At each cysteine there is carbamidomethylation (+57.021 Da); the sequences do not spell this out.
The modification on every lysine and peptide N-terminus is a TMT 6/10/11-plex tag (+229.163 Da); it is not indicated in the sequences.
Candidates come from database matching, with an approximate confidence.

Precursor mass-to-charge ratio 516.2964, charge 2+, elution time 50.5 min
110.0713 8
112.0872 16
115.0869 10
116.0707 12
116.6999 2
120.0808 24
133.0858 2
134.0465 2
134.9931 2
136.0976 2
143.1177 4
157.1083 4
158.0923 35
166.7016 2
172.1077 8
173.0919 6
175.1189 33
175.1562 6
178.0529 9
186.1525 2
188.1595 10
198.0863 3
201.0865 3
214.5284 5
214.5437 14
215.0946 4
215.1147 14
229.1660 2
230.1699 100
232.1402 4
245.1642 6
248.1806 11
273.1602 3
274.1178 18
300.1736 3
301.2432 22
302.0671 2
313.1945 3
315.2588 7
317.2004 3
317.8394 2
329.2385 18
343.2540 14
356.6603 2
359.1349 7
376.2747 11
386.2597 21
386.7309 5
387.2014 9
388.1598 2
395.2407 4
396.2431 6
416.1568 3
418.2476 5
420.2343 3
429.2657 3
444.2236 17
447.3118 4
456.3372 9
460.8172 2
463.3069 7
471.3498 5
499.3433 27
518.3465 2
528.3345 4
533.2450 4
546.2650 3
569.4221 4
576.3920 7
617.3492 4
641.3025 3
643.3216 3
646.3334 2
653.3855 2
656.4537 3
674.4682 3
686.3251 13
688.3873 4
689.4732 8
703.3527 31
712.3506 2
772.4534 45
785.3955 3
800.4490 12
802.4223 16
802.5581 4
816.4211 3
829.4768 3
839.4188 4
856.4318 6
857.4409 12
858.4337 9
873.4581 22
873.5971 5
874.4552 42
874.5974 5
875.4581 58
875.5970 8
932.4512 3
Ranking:
  VGIN[Ammonia-loss]GFGR - 0.70
Fragment annotation:
175.1189,y1
232.1402,y2
533.2450,y5
646.3334,y6
703.3527,y7
329.2385,b1
386.2597,b2
499.3433,b3
653.3855,b5
800.4490,b6
157.1083,y1-H2O
158.0923,y1-NH3
215.1147,y2-NH3
686.3251,y7-NH3
301.2432,a1
471.3498,a3
772.4534,a6
359.1349,int. N[Ammonia-loss]GFG
112.0872,imm R-NH3
120.0808,imm F
230.1699,intact tag

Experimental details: enzyme=trypsin.